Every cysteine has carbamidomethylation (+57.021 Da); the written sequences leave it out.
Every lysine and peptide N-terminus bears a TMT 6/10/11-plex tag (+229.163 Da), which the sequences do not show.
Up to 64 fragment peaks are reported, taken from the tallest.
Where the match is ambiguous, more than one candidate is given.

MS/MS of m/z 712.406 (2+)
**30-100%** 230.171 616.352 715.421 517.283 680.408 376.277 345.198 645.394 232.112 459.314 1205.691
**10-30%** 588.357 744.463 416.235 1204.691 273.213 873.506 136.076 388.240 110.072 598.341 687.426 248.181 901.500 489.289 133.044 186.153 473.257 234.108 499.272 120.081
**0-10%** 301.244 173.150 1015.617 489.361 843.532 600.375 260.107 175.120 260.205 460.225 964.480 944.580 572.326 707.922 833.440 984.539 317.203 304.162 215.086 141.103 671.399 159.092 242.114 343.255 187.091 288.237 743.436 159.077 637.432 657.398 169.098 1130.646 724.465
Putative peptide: N(+0.98)ATVVWM(+15.99)K
Conf.: 0.99
Chemical formula: C59[13C]8H108N12[15N]2O17S | Calculated mass: 1422.7947 Da | Explained intensity: 67% | From protein: CD166 antigen (Alcam, Q61490) | Protein's organism: Mus musculus | Neutral mass: 1422.797 Da
Peak annotations: 159.092 = imm(W) | 230.171 = tag ion | 317.203 = a1 | 345.198 = b1 | 376.277 = y1 | 388.240 = a2 | 416.235 = b2 | 459.314 = y2-CH4SO | 489.289 = a3 | 499.272 = b3-H2O | 517.283 = b3 | 588.357 = a4 | 598.341 = b4-H2O | 616.352 = b4 | 645.394 = y3-CH4SO | 680.408 = prec-CH4SO²⁺ | 687.426 = a5 | 715.421 = b5 | 744.463 = y4-CH4SO | 843.532 = y5-CH4SO | 873.506 = a6 | 901.500 = b6 | 944.580 = y6-CH4SO | 984.539 = b7-CH4SO | 1015.617 = y7-CH4SO

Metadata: Organism: Mus musculus. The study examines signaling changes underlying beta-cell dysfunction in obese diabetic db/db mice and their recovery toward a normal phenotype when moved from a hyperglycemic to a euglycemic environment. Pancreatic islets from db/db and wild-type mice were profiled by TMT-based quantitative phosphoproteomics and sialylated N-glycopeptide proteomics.